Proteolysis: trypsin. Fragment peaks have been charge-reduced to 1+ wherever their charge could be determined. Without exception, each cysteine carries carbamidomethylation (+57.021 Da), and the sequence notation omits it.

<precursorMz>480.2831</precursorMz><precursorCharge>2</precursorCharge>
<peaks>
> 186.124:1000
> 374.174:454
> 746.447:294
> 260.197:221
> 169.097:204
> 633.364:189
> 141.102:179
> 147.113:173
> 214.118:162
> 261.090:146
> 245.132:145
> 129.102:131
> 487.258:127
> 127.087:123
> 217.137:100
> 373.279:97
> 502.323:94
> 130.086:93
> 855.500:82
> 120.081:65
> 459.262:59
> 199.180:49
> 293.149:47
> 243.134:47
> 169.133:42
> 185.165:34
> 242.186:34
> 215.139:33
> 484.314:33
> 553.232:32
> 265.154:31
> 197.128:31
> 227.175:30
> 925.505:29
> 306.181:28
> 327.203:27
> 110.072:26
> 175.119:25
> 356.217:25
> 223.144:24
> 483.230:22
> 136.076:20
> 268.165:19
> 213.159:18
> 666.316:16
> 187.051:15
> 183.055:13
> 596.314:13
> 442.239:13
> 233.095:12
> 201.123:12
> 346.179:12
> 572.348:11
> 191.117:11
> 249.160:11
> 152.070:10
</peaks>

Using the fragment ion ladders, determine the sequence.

Given a precursor m/z of 480.2831 and a charge of 2+, the neutral mass equals 958.552 Da.

Series: y; read from: C-terminus; start: water plus a proton (19.018):
y1 147.113: +128.095 = K
y2 260.197: +113.084 = L/I
y3 373.279: +113.082 = L/I
y4 502.323: +129.044 = E
y5 633.364: +131.041 = M
y6 746.447: +113.083 = L/I
Last y -> MH+ (whole peptide): 213.11 = a gap that fits G + R, or N + V (order open)

b series, N-terminal residue first, counted from a proton (1.007):
b2 214.118: +213.111 = a gap that fits G + R, or N + V (order open)
b3 327.203: +113.085 = L/I

These singly charged ions give only part of the sequence: [213.111 Da]LMELLK. Each L may be isoleucine.

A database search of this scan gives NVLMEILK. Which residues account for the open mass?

Gap 213.111 -> NV (213.111)
Calculated mass 958.552 Da; observed 958.552 Da.

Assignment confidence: almost certain, 99%
Fragment matches: y1 (147.11); y2 (260.20); y3 (373.28); y4 (502.32); y5 (633.36); y6 (746.45); b2 (214.12); b3 (327.20); y1-H2O (129.10); y1-NH3 (130.09); y2-H2O (242.19); y4-H2O (484.31); a2 (186.12); internal VL-CO (185.17); internal IL-CO (199.18); internal VL (213.16); internal EI-CO (215.14); internal LM-CO (217.14); internal IL (227.18); internal ME-CO (233.10); internal EI (243.13); internal LM (245.13); internal ME (261.09); internal EIL (356.22); internal LME (374.17); internal LMEI (487.26)